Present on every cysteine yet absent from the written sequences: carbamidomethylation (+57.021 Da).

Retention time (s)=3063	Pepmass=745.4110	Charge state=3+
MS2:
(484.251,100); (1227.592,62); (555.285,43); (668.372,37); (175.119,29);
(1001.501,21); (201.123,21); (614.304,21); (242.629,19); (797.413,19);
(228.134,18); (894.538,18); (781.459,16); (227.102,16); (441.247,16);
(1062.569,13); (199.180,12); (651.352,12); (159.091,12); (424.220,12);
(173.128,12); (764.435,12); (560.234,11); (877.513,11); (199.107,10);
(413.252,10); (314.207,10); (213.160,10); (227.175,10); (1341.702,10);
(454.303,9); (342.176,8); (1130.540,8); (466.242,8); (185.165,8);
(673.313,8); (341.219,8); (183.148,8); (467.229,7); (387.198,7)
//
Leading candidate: GGLNVGAVLILPEGFELAPPDR
Match confidence: 99%
Chemical formula: C102H164N26O30; Precursor mass error: +0.2 ppm; Intensity explained: 85%; Cleavages seen: 14 of 21; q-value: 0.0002; From protein: Cytochrome f (petA, Q3C1I8); Position in protein: 102-123; Measured neutral mass: 2233.211 Da; Stretches of unproven order: G1-L3, G6-V8, G14-F15, E16-L17, P20-D21
Peak annotations:
* 175.12 = y1
* 185.17 = internal VL-28
* 199.11 = internal PE-28
* 199.18 = internal LI-28
* 213.16 = internal VL
* 227.10 = internal PE
* 227.18 = internal LI
* 228.13 = b3
* 242.63 = y4^2
* 341.22 = internal GAVL
* 342.18 = b4
* 387.20 = y3
* 413.25 = a5
* 424.22 = b5-17
* 441.25 = b5
* 466.24 = y4-18
* 467.23 = y4-17
* 484.25 = y4
* 555.29 = y5
* 560.23 = internal PEGFE
* 614.30 = y11^2
* 668.37 = b8
* 673.31 = internal PEGFEL
* 764.44 = b9-17
* 781.46 = b9
* 797.41 = y7
* 877.51 = b10-17
* 894.54 = b10
* 1001.50 = y9
* 1130.54 = y10
* 1227.59 = y11

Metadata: The material is from Nicotiana benthamiana. The sample: material: leaf; treatment: biotin labelling; time: 30 min; extract: streptavidin enrichment of biotinylated proteins. Protease: trypsin. Mass spectrometer Q Exactive, fragmentation HCD.